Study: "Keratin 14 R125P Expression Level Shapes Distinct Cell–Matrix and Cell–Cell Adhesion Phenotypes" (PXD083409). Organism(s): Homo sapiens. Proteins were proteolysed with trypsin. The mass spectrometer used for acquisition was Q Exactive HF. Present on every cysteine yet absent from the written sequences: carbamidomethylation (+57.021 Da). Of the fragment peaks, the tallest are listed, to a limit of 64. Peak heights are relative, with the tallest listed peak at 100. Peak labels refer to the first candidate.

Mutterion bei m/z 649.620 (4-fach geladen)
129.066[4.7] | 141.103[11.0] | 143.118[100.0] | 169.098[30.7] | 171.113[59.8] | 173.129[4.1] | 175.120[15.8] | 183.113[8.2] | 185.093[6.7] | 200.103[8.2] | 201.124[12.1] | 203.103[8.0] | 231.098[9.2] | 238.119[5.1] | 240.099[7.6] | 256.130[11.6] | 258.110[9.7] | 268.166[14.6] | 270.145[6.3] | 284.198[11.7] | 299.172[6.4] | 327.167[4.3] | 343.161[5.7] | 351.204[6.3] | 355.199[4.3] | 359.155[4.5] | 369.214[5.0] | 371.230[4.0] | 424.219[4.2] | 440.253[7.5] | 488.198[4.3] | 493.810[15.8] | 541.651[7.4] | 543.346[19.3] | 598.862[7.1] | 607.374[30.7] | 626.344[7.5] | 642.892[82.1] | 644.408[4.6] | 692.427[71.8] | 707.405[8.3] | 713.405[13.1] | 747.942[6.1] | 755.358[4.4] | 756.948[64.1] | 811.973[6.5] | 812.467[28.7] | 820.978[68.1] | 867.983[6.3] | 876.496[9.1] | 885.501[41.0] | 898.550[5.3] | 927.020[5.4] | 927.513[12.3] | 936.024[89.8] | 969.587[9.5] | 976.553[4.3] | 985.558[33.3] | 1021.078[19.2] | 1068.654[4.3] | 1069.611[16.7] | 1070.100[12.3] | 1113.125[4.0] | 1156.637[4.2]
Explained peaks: int. PA-CO 141.10, a2 143.12, int. PA 169.10, b2 171.11, int. LS-CO 173.13, y1 175.12, int. LS-H2O 183.11, int. SP 185.09, int. AQ 200.10, int. LS 201.12, int. TE-CO 203.10, int. TE 231.10, int. SPA-H2O 238.12, int. EQ-H2O 240.10, int. SPA 256.13, int. EQ 258.11, int. PAV 268.17, b3 284.20, int. VAQ 299.17, int. SSPA 343.16, int. SPAV 355.20, int. TEQ 359.16, int. PAVT 369.21, b4 371.23, b5-H2O 440.25, int. TEQE 488.20, y9++ 493.81, y10++ 543.35, y11-NH3++ 598.86, y11++ 607.37, y12++ 642.89, y13++ 692.43, b8-H2O 707.41, y20+++ 713.41, y14-H2O++ 747.94, y14++ 756.95, y15-H2O++ 811.97, y15-NH3++ 812.47, y15++ 820.98, y16-H2O++ 876.50, y16++ 885.50, y8-NH3 898.55, y17-H2O++ 927.02, y17-NH3++ 927.51, y17++ 936.02, y9-NH3 969.59, y18-H2O++ 976.55, y18++ 985.56, y19++ 1021.08, y10-NH3 1068.65, y20++ 1069.61, y21++ 1113.13, y22++ 1156.64
Ranking:
- AVLSSPAVTEQEVAQVASAILSLRR: 0.99
Modified residues: none; Explained intensity: 94%; Backbone bonds with an ion: 16 of 24; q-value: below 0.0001; From protein: Laminin subunit beta-3 (LAMB3, Q13751); Location: 636-660; Neutral mass: 2594.451 Da